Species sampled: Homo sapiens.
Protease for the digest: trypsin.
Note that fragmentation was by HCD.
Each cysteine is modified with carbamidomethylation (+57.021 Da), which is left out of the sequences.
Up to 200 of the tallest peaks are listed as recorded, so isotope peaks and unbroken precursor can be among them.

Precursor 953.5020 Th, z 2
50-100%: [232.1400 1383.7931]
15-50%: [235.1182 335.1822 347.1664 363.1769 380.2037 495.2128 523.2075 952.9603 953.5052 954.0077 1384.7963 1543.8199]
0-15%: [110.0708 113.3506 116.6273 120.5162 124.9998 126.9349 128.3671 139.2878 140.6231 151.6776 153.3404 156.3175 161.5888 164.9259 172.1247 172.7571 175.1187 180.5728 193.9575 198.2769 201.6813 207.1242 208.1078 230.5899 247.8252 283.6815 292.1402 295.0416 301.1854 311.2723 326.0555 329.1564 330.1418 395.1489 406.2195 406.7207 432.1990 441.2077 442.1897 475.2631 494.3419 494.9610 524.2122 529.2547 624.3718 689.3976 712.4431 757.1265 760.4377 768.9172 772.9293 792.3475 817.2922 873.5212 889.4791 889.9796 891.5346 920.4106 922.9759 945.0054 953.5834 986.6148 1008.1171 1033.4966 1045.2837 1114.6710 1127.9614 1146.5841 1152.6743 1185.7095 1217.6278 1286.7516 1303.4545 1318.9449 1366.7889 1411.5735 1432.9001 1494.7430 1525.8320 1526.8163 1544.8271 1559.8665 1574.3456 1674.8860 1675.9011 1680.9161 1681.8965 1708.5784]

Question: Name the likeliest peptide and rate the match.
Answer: AGPHCPTAQLIATLKN[+0.9840]GR
Reliability: 99%

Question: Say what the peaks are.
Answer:
H immonium 110.07
y(1) 175.12
PH-CO internal 207.12
b(3)-H2O 208.11
y(2) 232.14
PH internal 235.12
GPH internal 292.14
y(3)-H2O 329.16
y(3)-NH3 330.14
a(4) 335.18
y(3) 347.17
b(4) 363.18
y(4) 475.26
a(5) 495.21
b(5) 523.21
b(5) isotope 524.21
PTAQLI internal 624.37
y(6) 689.40
y(7) 760.44
b(8) 792.35
y(8) 873.52
y(16)++ 889.48
y(16)++ isotope 889.98
b(9) 920.41
p-NH3++ 945.01
p++ 953.51
p++ isotope 954.01
y(9) 986.61
b(10) 1033.50
y(10) 1114.67
b(11) 1146.58
y(11) 1185.71
b(12) 1217.63
y(12) 1286.75
y(13)-NH3 1366.79
y(13) 1383.79
y(13) isotope 1384.80
y(14)-H2O 1525.83
y(14)-NH3 1526.82
y(14) 1543.82
y(14) isotope 1544.83
b(15) 1559.87
b(16) 1674.89
b(16) isotope 1675.90
y(15) 1680.92